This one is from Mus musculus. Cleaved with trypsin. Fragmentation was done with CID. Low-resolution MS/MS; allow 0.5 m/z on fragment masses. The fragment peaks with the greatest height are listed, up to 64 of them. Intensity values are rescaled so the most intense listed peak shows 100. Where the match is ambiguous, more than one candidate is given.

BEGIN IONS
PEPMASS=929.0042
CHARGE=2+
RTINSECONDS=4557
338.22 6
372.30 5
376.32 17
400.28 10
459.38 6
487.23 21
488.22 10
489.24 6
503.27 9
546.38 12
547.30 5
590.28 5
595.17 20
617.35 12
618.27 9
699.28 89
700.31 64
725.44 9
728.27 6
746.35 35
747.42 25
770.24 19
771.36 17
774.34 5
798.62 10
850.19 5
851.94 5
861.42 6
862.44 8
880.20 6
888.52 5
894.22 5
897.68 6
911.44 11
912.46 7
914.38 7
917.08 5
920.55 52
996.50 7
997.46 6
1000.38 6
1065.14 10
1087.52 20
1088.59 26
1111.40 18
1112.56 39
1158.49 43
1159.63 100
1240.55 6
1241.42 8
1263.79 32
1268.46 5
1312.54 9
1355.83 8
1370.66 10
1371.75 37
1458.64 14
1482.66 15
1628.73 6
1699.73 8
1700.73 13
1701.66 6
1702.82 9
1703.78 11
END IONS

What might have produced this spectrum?
* (tmt)-GLSPDAPEDEAGIK(tmt) 0.99

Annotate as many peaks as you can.
372.30 = a2, 376.32 = y1, 400.28 = b2, 487.23 = b3, 489.24 = y2, 546.38 = y3, 547.30 = y3 iso1, 617.35 = y4, 699.28 = b5, 728.27 = y5-H2O, 746.35 = y5, 770.24 = b6, 861.42 = y6, 996.50 = b8, 1087.52 = y8, 1111.40 = b9, 1158.49 = y9, 1240.55 = b10, 1370.66 = y11